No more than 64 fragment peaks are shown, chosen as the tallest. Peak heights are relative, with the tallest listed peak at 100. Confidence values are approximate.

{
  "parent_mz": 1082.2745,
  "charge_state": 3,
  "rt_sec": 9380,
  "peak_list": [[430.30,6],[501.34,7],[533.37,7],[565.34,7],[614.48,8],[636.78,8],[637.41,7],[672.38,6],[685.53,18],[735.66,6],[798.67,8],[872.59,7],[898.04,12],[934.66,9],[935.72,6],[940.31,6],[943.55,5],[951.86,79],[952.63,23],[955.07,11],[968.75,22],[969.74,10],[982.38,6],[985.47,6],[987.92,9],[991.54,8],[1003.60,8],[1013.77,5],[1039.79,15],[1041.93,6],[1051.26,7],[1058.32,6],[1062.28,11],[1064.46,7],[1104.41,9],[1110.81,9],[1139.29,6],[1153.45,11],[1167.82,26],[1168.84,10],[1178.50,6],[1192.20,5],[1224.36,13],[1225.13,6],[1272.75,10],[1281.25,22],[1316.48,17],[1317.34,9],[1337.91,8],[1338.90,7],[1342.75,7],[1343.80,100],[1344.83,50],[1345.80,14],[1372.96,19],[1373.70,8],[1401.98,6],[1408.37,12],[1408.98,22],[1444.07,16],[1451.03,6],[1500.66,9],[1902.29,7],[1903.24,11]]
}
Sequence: [TMTpro]-VEPGGGAAEEAAPPWALGLGAAGLLALAALAR, 0.99
Modified residues: a TMTpro tag on the N-terminus
Formula: C141[13C]7H239N37[15N]2O42
Calculated mass: 3243.7940 Da
Precursor error: +2.4 ppm
Share of listed intensity explained: 65%
Species: Homo sapiens
Peak identities:
430.30,y4
501.34,y5
533.37,b2
614.48,y6
685.53,y7
798.67,y8
872.59,b7
898.04,b16++
943.55,b8
951.86,y20++
968.75,y10
969.74,y10 isotope
1013.77,y22-H2O++
1039.79,y11
1110.81,y12
1139.29,b22++
1167.82,y13
1168.84,y13 isotope
1178.50,y25-H2O++
1224.36,b24++
1272.75,b11
1316.48,b26++
1337.91,y15
1338.90,y15 isotope
1343.80,b12
1344.83,b12 isotope
1372.96,b27++
1408.37,b28++
1444.07,b29++
1451.03,y16
1500.66,b30++
1902.29,y20

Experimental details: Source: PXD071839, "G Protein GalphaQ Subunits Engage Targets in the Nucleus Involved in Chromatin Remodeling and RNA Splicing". Species: Homo sapiens. Recorded for this sample: strain: HEK293A; material: cells; extract: streptavidin pulldown of biotinylated proteins; multiplexed conditions: Galphaq(Q209L)-TurboID, Galphaq(wild type)-TurboID, TurboID-CaaX control. The digestion used trypsin. The mass spectrometer used was Orbitrap Fusion, with CID as the fragmentation method. Fragments were measured at unit resolution, so match them within 0.5 m/z.